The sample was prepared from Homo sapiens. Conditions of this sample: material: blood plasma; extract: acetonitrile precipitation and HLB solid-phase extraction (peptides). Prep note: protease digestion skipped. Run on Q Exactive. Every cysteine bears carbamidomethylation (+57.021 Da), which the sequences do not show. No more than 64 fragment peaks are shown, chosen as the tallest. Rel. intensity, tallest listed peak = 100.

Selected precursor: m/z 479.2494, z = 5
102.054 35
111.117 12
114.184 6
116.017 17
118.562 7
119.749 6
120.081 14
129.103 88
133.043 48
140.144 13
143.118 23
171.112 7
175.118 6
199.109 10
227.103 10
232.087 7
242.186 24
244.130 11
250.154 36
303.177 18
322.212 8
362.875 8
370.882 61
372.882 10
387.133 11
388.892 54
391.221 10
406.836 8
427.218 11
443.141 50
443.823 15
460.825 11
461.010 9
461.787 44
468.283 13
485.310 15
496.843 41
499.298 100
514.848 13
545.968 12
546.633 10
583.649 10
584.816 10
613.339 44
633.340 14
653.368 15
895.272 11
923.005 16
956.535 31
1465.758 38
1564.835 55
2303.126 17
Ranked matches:
  KLPECEAVCGKPKNPANPVQR 99%
Elemental formula: C101H170N32O31S2; Calculated mass: 2391.2151 Da; Precursor error: -1.9 ppm; Measured neutral mass: 2391.211 Da; Stretches of unproven order: K1-L2, P3-E4, C5-E6, G10-N14, P15-A16, P18-V19
Marked peaks:
m/z 102.054: imm E
m/z 133.043: imm C(cam)
m/z 175.118: y1
m/z 242.186: b2
m/z 250.154: y4 2+
m/z 303.177: y2
m/z 322.212: b3-NH3
m/z 387.133: PEC internal
m/z 391.221: y7 2+
m/z 468.283: b4
m/z 499.298: y4
m/z 545.968: y15 3+
m/z 613.339: y5
m/z 653.368: y12 2+
m/z 1465.758: y13
m/z 1564.835: y14